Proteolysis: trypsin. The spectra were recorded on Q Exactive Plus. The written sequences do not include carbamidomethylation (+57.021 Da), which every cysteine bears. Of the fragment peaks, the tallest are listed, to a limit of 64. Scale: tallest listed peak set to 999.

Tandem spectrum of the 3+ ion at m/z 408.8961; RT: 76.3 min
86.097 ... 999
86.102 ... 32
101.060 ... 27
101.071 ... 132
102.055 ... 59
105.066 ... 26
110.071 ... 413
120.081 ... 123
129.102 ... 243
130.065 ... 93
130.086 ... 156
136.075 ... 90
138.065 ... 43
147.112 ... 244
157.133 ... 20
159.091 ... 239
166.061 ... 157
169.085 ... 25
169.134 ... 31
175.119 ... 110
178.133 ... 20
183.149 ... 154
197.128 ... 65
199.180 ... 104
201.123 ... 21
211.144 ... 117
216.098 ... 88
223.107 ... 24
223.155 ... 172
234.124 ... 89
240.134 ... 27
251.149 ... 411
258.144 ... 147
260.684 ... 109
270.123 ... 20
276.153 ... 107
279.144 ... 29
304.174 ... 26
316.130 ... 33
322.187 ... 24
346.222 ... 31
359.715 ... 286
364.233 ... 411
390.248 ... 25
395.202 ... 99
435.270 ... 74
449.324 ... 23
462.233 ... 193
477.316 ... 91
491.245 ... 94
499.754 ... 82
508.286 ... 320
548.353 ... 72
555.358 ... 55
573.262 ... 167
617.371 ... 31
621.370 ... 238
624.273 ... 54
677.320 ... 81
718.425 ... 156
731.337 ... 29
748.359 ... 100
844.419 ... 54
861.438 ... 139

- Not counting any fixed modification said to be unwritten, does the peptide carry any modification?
  None.

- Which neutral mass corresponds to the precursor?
  1223.666 Da, calculated as (m/z − 1.00728) × 3.

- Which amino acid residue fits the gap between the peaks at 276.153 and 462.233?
  Gap of 186.080 observed, consistent with residue mass 186.079 for tryptophan (W).

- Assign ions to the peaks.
  * 86.097 = imm(L/I)
* 101.071 = imm(Q)
* 102.055 = imm(E)
* 110.071 = imm(H)
* 129.102 = y1-H2O+
* 130.086 = y1-NH3+
* 147.112 = y1+
* 159.091 = imm(W)
* 199.180 = a2+
* 216.098 = int. SQ
* 223.107 = y3-NH3++
* 223.155 = int. IH-CO
* 251.149 = int. IH
* 258.144 = y2-H2O+
* 276.153 = y2+
* 316.130 = int. WE
* 322.187 = int. HLA
* 346.222 = b3-H2O+
* 364.233 = b3+
* 435.270 = int. IHLA
* 449.324 = a4+
* 462.233 = y3+
* 477.316 = b4+
* 491.245 = y8-NH3++
* 499.754 = y8++
* 548.353 = b5+
* 573.262 = y4-NH3+
* 617.371 = b6-H2O+
* 677.320 = y5+
* 731.337 = y6-NH3+
* 748.359 = y6+
* 844.419 = y7-NH3+
* 861.438 = y7+

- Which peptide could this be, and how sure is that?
  LIHLASQWEK, almost certain

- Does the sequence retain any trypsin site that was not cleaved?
  No missed sites.

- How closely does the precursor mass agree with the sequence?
  The m/z calculates to 408.8960, so the error is +0.2 ppm.